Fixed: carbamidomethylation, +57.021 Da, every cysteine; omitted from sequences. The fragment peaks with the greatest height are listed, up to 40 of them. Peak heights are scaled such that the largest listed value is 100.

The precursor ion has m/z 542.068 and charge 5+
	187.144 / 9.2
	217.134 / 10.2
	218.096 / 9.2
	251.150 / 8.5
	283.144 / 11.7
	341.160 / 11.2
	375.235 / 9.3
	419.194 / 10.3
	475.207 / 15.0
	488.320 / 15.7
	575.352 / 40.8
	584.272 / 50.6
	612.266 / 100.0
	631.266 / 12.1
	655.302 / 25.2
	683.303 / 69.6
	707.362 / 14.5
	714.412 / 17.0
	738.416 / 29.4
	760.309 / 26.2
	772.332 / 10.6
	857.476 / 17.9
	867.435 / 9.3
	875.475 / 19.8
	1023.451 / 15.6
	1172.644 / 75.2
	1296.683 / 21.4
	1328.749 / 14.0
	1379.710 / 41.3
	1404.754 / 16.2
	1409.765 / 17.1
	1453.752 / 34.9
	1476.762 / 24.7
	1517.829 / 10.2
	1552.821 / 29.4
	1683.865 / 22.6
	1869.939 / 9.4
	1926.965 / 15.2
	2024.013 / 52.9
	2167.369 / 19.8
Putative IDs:
1. RCGTHAPGWMVGSHPSLHYSLVTR 0.99
Mods: only the fixed ones | Molecular formula: C118H180N38O32S2 | Monoisotopic mass: 2705.3067 Da | Matched intensity: 70% | Measured neutral mass: 2705.304 Da
Matched peaks: 251.150: int LH, 341.160: int PGW, 375.235: y3, 419.194: b8²⁺, 475.207: b4, 488.320: y4, 575.352: y5, 584.272: a5, 612.266: b5, 683.303: b6, 738.416: y6, 875.475: y7, 1023.451: b9, 1172.644: y10, 1379.710: y12-NH3, 1453.752: y13, 1552.821: y14, 1683.865: y15, 1869.939: y16, 1926.965: y17, 2024.013: y18

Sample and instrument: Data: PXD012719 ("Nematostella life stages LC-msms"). The material is from Nematostella vectensis. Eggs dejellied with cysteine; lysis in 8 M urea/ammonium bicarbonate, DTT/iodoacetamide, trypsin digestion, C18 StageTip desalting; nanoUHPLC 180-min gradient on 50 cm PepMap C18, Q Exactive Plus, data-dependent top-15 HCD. Protease: trypsin. The peak lists were processed by MaxQuant, which moves fragments of known charge to their 1+ m/z.